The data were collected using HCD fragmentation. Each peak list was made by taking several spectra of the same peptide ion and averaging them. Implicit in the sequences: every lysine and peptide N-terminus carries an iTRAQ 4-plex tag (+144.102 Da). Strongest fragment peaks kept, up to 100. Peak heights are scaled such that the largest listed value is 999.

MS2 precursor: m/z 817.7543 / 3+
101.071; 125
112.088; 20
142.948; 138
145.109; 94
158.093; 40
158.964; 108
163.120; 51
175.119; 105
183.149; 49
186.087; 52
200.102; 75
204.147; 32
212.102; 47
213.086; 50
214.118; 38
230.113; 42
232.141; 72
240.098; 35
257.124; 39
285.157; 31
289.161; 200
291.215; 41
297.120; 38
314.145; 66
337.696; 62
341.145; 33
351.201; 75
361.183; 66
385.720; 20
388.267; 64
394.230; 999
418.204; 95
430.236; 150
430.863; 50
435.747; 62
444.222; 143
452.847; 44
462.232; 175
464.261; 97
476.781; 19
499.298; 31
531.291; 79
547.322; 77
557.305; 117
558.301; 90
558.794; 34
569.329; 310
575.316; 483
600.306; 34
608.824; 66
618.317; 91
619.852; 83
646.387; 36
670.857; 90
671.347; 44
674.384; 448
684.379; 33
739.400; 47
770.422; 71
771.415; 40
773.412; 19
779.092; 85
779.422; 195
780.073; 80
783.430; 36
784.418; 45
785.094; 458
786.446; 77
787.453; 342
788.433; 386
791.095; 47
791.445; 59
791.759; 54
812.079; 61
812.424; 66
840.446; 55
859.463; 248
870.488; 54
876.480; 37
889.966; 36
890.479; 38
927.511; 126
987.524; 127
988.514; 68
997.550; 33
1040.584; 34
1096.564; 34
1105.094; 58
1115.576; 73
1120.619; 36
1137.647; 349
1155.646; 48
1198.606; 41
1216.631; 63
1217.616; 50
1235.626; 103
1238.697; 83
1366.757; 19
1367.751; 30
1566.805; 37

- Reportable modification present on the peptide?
  Yes. Mods: phosphorylation on T14.

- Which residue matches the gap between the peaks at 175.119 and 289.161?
  Gap 114.042: asparagine (N), residue mass 114.043.

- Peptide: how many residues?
  19 residues in total.

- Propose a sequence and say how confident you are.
  1) SETLVNAQQTPLGT(+79.97)PKENR | 99%

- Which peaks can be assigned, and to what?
  394.230	y5++
575.316	b4+
785.094	precursor-H3PO4+++
674.384	b5+
788.433	b6+
1137.647	y9-H3PO4+
787.453	y5+
569.329	y9-H3PO4++
859.463	b7+
289.161	y2+
462.232	b3+
444.222	b3-H2O+
987.524	b8+
927.511	y7-H3PO4+
101.071	Q immonium
557.305	b4-H2O+
175.119	y1+
1235.626	y9+
464.261	y7-H3PO4++
418.204	y3+
145.109	intact tag
618.317	y9++
558.301	b4-H2O+ 13C
1238.697	y10-H3PO4+
619.852	y10-H3PO4++
547.322	a4+
200.102	internal-AQ
1115.576	b9+
232.141	b1+
770.422	b6-H2O+
988.514	b8+ 13C
812.424	precursor-NH3+++ 13C
361.183	b2+
314.145	internal-NAQ
1216.631	b10+
435.747	y6-H3PO4++
812.079	precursor-NH3+++
840.446	y14-H3PO4++
870.488	y6-H3PO4+
186.087	internal-NA
1217.616	y9-H2O+
212.102	internal-QT-H2O
230.113	internal-QT
158.093	y1-NH3+
771.415	b6-H2O+ 13C
257.124	internal-QQ
214.118	internal-VN
783.430	y13-H3PO4++
646.387	a5+
204.147	a1+
499.298	internal-PKE
285.157	internal-VNA
1367.751	y11-H3PO4+ 13C
112.088	R-NH3 immonium
385.720	y5-NH3++
1366.757	y11-H3PO4+

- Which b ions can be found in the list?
  b1, b2, b3, b4, b5, b6, b7, b8, b9 and b10.

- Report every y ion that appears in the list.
  y1, y2, y3, y5 and y9.

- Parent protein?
  Paralemmin-1 (Palm, Q9Z0P4), residues 132 to 150.